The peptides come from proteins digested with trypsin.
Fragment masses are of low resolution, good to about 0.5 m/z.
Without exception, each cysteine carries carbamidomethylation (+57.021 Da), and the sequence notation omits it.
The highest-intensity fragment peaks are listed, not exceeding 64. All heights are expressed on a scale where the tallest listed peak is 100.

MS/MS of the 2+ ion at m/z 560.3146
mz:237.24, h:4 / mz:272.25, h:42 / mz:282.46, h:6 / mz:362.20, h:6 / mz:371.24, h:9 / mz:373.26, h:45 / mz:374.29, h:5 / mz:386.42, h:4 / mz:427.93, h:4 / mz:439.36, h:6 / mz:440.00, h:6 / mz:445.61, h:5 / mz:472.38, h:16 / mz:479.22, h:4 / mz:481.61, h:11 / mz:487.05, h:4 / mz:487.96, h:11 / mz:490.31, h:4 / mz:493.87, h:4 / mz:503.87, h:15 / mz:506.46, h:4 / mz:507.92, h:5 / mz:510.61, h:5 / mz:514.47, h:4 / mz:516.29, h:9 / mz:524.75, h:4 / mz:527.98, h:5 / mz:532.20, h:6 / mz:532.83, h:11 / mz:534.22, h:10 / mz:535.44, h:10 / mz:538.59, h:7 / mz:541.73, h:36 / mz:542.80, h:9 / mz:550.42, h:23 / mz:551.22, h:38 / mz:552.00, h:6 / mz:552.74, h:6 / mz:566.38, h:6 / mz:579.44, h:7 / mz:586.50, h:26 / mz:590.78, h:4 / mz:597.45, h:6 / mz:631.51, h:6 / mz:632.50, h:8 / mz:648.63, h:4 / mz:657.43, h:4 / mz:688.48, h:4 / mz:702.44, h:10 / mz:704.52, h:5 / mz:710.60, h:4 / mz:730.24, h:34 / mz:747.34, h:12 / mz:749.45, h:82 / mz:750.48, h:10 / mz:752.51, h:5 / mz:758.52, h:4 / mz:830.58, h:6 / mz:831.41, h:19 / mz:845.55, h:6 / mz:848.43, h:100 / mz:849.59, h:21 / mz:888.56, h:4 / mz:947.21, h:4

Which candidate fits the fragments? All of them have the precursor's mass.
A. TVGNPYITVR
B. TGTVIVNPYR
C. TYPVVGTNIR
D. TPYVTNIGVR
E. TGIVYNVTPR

E, peptide TGIVYNVTPR. How many b and y ions match? 3 for A, 3 for B, 3 for C, 2 for D and 11 for E.

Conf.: almost certain, 99%
Fragment assignments: 373.26 y3, 472.38 y4, 586.50 y5, 749.45 y6, 848.43 y7, 481.61 y8++, 371.24 b4, 534.22 b5, 747.34 b7, 516.29 b5-H2O, 272.25 y2 or b3, 831.41 b8-NH3 or y7-NH3, 551.22 prec-H2O++, 374.29 y3 isotope, 750.48 y6 isotope, 849.59 y7 isotope